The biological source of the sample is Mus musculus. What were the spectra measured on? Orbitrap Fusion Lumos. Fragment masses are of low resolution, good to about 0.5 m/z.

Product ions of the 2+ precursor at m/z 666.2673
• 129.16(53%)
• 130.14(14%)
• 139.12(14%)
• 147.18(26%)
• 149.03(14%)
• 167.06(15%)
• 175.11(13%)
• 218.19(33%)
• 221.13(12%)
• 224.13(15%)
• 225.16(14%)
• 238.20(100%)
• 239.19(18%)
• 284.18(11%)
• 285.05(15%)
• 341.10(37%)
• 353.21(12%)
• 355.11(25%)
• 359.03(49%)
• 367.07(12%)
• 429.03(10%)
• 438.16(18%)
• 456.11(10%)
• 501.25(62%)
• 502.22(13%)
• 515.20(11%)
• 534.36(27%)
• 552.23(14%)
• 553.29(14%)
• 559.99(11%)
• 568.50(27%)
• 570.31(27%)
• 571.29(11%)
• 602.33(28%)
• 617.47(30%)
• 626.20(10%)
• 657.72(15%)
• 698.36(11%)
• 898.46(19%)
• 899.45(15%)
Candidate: S(ph)PAEAKS(ph)PGEAK
Confidence in the match: 99%
Modifications: phosphorylation on S1 and phosphorylation on S7
Theoretical neutral mass: 1330.5207 Da
Error: -0.5 ppm
Intensity explained: 47%
Organism: Mus musculus
Observed mass: 1330.520 Da
Order taken from the database: S1-S7, P8-E10
Ion assignments: {"129.16": "y1-H2O", "147.18": "y1", "167.06": "b2-H3PO4", "218.19": "y2", "238.20": "b3-H3PO4", "438.16": "b5-H3PO4", "501.25": "y5", "502.22": "y5 iso1", "570.31": "y6-H3PO4", "571.29": "y6-H3PO4 iso1", "617.47": "precursor-H3PO4++", "698.36": "y7-H3PO4", "898.46": "y9-H3PO4"}